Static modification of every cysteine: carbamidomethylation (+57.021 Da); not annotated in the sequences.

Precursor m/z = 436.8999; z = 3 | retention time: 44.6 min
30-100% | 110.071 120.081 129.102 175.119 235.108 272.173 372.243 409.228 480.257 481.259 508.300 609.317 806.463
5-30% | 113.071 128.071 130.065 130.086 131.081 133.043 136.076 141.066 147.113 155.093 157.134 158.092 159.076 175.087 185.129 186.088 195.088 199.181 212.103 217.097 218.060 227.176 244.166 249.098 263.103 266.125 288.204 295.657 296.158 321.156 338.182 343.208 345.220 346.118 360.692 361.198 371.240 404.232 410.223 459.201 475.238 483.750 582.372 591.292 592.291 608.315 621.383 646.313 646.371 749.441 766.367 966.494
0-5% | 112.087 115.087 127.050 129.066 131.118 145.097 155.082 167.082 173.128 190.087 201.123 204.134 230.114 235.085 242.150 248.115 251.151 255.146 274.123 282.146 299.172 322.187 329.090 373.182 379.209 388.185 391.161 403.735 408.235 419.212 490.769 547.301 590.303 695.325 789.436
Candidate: ASAICGQIVHPR (0.99)
Modifications: only the fixed ones | Elemental formula: C55H93N19O16S | Precursor error: +0.8 ppm | Backbone bonds with an ion: 10 of 11 | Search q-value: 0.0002 | Protein: 3-isopropylmalate dehydratase large subunit (leuC, A0A857DJJ4) | Position in protein: 407-418 | Order taken from the database: A1-S2
Ion assignments:
m/z 175.119: y1
m/z 272.173: y2
m/z 409.228: y3
m/z 508.300: y4
m/z 621.383: y5
m/z 749.441: y6
m/z 806.463: y7
m/z 403.735: y7^2
m/z 966.494: y8
m/z 483.750: y8^2
m/z 159.076: b2
m/z 230.114: b3
m/z 158.092: y1-17
m/z 255.146: y2-17
m/z 789.436: y7-17
m/z 475.238: y8-17^2
m/z 141.066: b2-18
m/z 212.103: b3-18
m/z 131.081: a2
m/z 299.172: int(GQI)
m/z 346.118: int(CGQ)
m/z 459.201: int(ICGQ)
m/z 110.071: Imm-H
m/z 112.087: Imm-R-17
m/z 133.043: Imm-C(cam)

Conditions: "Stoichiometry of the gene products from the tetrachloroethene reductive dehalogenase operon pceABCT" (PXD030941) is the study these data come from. The sample was obtained from Dehalobacter restrictus. Digestion of the proteins employed trypsin. MS instrument: Orbitrap Exploris 480 | fragmentation: HCD.